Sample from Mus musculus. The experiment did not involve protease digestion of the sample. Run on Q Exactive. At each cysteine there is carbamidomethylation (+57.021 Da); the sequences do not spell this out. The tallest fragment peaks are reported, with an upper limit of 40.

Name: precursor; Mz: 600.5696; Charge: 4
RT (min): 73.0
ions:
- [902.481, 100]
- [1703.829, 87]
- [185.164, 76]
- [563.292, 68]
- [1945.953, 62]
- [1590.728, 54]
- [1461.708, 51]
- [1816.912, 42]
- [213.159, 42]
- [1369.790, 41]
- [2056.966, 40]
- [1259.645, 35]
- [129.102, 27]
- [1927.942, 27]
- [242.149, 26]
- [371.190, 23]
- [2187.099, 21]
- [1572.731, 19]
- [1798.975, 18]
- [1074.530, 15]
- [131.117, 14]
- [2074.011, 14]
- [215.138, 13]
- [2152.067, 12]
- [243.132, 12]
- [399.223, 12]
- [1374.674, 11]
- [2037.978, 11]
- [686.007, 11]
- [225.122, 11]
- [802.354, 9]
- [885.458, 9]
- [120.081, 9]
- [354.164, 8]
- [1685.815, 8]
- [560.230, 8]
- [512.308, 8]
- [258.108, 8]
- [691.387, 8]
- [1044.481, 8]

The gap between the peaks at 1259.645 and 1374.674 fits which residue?
The distance between the peaks is 115.029, which fits the residue mass of aspartate (D), 115.027.

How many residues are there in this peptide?
Residue count: 22.

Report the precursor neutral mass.
Take the m/z, subtract 1.00728, multiply what remains by 4, and you get 2398.249 Da.

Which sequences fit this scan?
LVLQEILESDGKGDPNKPSGFR - 99%

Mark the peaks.
| m/z | ion |
|---|---|
| 902.481 | y(8) |
| 1703.829 | y(16) |
| 185.164 | a(2) |
| 563.292 | y(5) |
| 1945.953 | y(18) |
| 1461.708 | y(14) |
| 1816.912 | y(17) |
| 213.159 | b(2) |
| 1259.645 | y(12) |
| 1927.942 | y(18)-H2O |
| 242.149 | int. LQ |
| 371.190 | int. LQE |
| 2187.099 | y(20) |
| 1572.731 | y(15)-H2O |
| 1074.530 | y(10) |
| 2074.011 | y(19) |
| 215.138 | int. EI-CO |
| 243.132 | int. EI |
| 1374.674 | y(13) |
| 225.122 | int. EI-H2O |
| 885.458 | y(8)-NH3 |
| 120.081 | F immonium |
| 1685.815 | y(16)-H2O |
| 258.108 | int. QE |
| 691.387 | y(6) |

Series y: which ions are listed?
y5, y6, y8, y10, y12, y13, y14, y16, y17, y18, y19 and y20.

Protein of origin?
PDZ and LIM domain protein 1 (Pdlim1, O70400), residues 215 to 236.

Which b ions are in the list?
b2.

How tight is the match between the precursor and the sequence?
theoretical_mz=600.5696; error=0.0 ppm.